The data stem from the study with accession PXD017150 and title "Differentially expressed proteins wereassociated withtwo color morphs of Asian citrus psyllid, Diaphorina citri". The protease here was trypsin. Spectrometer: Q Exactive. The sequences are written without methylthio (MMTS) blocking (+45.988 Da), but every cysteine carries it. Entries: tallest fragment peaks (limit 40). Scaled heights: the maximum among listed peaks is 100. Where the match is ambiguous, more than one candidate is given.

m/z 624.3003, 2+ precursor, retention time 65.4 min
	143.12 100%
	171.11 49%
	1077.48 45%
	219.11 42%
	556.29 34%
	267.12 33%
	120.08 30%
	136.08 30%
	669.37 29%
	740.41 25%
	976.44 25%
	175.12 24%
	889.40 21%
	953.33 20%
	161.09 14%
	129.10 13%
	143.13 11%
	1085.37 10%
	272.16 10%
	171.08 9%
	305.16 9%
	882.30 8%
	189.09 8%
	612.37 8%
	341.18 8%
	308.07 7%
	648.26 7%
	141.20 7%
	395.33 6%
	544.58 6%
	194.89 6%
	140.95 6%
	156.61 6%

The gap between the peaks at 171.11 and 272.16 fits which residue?
The match is threonine (T): gap 101.05, residue mass 101.05.

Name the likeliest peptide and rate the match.
AVTSCALSFFR (firm)

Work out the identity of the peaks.
143.12 [a2], 171.11 [b2], 1077.48 [y9], 556.29 [y4], 120.08 [immonium F], 669.37 [y5], 740.41 [y6], 976.44 [y8], 175.12 [y1], 889.40 [y7], 161.09 [internal TS-CO], 272.16 [b3], 171.08 [internal TS-H2O], 305.16 [y2-NH3], 189.09 [internal TS], 341.18 [b4-H2O], 308.07 [internal SCA]

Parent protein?
NADH dehydrogenase [ubiquinone] 1 alpha subcomplex subunit 8 (LOC103511411, Q0PXY8), residues 64 to 74.

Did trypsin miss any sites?
None were missed.

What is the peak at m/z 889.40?
m/z 889.40 is y7: the last 7 residues (CALSFFR), charge 1+.